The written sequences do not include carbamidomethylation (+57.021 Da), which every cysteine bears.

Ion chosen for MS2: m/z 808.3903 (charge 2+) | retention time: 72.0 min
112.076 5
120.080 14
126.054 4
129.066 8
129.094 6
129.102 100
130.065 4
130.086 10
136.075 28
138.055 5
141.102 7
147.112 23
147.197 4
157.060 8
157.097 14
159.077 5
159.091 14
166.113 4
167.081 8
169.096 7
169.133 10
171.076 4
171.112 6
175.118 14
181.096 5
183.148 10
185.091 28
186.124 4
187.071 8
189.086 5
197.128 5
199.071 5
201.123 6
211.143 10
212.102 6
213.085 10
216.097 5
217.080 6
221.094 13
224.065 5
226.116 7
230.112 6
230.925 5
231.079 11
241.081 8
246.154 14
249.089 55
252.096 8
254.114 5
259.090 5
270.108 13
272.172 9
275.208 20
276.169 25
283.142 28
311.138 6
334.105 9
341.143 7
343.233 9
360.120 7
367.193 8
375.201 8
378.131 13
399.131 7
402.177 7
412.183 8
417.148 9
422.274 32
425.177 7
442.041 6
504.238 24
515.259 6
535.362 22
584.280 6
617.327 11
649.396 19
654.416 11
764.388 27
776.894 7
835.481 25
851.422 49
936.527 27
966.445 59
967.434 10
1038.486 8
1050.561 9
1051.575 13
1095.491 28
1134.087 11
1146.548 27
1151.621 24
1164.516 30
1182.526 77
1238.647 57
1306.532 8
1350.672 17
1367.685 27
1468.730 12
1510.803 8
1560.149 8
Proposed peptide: M[Oxidation]TESTNTWNIFKK
P(correct): 99%
Precursor mass error: -3.2 ppm | Bonds covered: 12 of 12 | Protein's organism: Mytilus edulis
Ion assignments:
F immonium	120.080
y1-H2O	129.102
y1-NH3	130.086
y1	147.112
W immonium	159.091
b2-CH4SO	185.091
a2	221.094
b2-H2O	231.079
b2	249.089
y2	275.208
b3-H2O	360.120
internal NIF	375.201
b3	378.131
internal NTW	402.177
y3	422.274
internal TWNI	515.259
y4	535.362
y5	649.396
y6	835.481
y7	936.527
y8	1050.561
y9	1151.621
y10	1238.647
y11-NH3	1350.672
y11	1367.685
y12	1468.730

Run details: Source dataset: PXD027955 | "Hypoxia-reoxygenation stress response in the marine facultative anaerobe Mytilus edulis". Source organism: Mytilus edulis. Experimental condition: material: digestive gland mitochondria; extract: phosphoprotein enrichment; treatment: hypoxia-reoxygenation (10 min anoxia, 15 min reoxygenation). The protein sample was treated with trypsin for digestion. These spectra were measured on Q Exactive.